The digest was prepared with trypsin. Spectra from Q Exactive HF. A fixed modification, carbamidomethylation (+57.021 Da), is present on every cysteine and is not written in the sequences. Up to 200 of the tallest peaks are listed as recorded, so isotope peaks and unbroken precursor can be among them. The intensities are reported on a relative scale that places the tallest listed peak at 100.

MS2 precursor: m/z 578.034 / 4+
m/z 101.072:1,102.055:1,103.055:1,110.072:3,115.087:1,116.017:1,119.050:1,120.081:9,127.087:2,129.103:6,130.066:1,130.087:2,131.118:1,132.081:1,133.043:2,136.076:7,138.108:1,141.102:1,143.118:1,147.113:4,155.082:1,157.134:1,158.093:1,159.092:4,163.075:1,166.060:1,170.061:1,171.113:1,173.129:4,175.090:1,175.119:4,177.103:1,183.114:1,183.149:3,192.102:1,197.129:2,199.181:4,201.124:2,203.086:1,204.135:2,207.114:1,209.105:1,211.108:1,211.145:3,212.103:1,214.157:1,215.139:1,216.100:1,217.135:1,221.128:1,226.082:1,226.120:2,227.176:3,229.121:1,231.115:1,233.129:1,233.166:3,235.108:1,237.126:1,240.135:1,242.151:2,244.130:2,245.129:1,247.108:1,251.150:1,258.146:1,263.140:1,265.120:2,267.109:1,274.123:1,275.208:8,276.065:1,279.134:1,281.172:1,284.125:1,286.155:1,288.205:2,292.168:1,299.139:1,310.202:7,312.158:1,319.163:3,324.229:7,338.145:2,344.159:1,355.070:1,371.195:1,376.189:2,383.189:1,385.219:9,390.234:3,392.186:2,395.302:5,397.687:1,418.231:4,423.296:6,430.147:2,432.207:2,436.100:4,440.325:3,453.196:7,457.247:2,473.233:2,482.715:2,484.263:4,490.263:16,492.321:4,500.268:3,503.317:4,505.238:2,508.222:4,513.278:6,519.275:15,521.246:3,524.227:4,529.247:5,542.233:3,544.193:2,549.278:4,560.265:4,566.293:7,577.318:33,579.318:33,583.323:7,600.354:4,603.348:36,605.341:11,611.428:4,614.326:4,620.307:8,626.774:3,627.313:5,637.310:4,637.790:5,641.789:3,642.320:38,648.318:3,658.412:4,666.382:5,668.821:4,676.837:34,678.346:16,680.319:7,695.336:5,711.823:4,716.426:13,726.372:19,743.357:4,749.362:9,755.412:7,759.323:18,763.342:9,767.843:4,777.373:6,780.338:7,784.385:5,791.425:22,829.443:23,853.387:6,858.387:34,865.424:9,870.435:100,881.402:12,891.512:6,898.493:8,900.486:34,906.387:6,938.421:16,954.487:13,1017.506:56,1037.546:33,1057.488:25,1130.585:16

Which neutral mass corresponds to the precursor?
2308.107 Da = 4 × (m/z − 1.00728).

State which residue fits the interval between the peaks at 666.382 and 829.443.
The step is 163.061; tyrosine (Y) has residue mass 163.063 and matches it.

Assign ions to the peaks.
- y1 +K, 147.113
- y2 +K, 275.208
- y2(2+), 138.108
- y3 +D, 390.234
- y4 +L, 503.317
- y5 +Y, 666.382
- y6 +Y, 829.443
- y7 +A, 900.486
- y8 +H, 1037.546
- y8(2+), 519.275
- y10(2+) +WE, 676.837
- y11(2+) +V, 726.372
- b2 +VP, 197.129
- b4 +LL, 423.296
- b5 +C, 583.323
- b6 +C, 743.357
- b7 +D, 858.387
- y1-18, 129.103
- y1-17, 130.087
- a4, 395.302
- PLL internal, 324.229
- EHA internal, 338.145
- YLD internal, 392.186
- PLLC internal, 484.263
- WEHA internal, 524.227
- PLLCCD internal, 759.323
- imm(E), 102.055
- imm(H), 110.072
- imm(C(cam)), 133.043
- imm(Y), 136.076
- imm(W), 159.092

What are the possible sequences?
VPLLCCDVWEHAYYLDKK
Conf.: 99%

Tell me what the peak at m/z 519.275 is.
That's y8(2+) at m/z 519.275, in other words the last 8 residues (HAYYLDKK), charge 2+.

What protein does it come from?
Superoxide dismutase [Fe] (BN1205_101430, A0A0F7VAX6, Toxoplasma gondii), residues 240 to 257.